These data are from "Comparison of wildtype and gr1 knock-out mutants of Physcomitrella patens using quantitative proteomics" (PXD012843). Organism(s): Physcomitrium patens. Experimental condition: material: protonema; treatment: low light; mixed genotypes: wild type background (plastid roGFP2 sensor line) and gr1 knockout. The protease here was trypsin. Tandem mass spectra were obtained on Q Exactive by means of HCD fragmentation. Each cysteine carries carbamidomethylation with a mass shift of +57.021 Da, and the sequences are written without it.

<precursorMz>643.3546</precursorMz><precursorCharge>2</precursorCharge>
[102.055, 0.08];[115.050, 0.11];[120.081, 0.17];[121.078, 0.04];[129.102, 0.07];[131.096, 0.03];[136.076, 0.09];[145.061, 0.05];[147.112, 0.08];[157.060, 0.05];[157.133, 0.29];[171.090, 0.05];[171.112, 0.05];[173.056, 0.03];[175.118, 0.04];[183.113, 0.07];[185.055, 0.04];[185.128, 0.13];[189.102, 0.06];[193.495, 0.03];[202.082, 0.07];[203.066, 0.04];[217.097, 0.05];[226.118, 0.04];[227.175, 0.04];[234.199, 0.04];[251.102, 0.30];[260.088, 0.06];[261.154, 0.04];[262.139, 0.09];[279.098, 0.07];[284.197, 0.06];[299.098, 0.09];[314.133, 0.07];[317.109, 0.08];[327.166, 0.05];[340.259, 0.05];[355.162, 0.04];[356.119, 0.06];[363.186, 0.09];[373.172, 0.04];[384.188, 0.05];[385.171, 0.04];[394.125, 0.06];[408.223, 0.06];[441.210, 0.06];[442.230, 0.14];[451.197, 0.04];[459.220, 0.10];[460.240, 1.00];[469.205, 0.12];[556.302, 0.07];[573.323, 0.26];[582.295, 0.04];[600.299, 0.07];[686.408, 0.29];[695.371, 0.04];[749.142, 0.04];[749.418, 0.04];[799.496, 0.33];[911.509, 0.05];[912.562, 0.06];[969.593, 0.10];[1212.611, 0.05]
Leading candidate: GGSDGLLLLPTDK 99%
Modifications: none
Elemental formula: C56H96N14O20
Cleavages seen: 10 of 12
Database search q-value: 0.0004
Precursor neutral mass: 1284.695 Da
Ion assignments: b(2) (115.050), y(1)-H2O (129.102), internal GS (145.061), y(1) (147.112), internal GL (171.112), internal DG (173.056), internal SD-H2O (185.055), b(3) (202.082), internal SD (203.066), internal LL (227.175), internal GSD (260.088), y(2) (262.139), internal GLL (284.197), b(4)-H2O (299.098), internal PTD (314.133), b(4) (317.109), internal LLL (340.259), b(5)-H2O (356.119), y(3) (363.186), internal SDGL (373.172), y(4)-H2O (442.230), y(4) (460.240), b(6)-H2O (469.205), y(5)-NH3 (556.302), y(5) (573.323), b(7) (600.299), y(6) (686.408), b(8)-H2O (695.371), y(7) (799.496), y(9) (969.593)